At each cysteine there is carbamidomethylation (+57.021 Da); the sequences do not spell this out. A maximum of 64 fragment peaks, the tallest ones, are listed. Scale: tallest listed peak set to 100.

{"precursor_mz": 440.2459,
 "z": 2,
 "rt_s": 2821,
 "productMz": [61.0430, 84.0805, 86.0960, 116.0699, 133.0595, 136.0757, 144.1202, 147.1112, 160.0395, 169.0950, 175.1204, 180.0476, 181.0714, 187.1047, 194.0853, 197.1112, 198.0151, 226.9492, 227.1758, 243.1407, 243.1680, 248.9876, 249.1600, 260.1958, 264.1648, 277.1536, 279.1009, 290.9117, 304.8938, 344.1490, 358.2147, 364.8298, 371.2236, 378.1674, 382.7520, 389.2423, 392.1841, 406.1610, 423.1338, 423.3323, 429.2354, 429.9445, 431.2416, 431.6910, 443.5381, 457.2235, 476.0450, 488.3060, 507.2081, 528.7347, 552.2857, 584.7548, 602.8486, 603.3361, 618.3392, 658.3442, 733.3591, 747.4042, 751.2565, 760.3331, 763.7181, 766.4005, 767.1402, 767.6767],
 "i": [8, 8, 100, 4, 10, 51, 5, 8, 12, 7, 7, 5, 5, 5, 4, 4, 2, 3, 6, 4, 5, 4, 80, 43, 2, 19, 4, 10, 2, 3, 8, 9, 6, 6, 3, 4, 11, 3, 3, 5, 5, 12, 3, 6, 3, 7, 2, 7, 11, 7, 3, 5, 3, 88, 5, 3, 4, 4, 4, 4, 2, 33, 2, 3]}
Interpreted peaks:
mz,ion
147.1112,y1 +K
260.1958,y2 +L
389.2423,y3 +E
488.3060,y4 +V
603.3361,y5 +D
766.4005,y6 +Y
277.1536,b2 +LY
392.1841,b3 +D
243.1680,y2-NH3
371.2236,y3-H2O
249.1600,a2
431.2416,parent-H2O(2+)
378.1674,int. YDV
507.2081,int. YDVE
84.0805,imm. K-NH3
86.0960,imm. L/I
136.0757,imm. Y
Ranking:
#1 LYDVELK (prob. 0.99)
Mods: none; Calculated mass: 878.4749 Da; Error: +2.6 ppm; Observed mass: 878.477 Da; Stretches of unproven order: none

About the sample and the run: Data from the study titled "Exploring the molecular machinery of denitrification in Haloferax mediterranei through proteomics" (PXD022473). Biological source: Haloferax mediterranei ATCC 33500. Experimental condition: strain: R-4 (ATCC 33500); material: membrane fraction (detergent micelles); genotype: wild type; treatment: anaerobic with 50 mM nitrate (denitrifying); time: 6 days anaerobic incubation; medium: 20% salt water with 0.5% yeast extract; extract: Triton X-100 solubilised membrane proteins; method: reversed-phase peptide LC, positive ESI QTOF, Auto MS/MS. The proteins were cleaved with trypsin. Fragmentation by CID.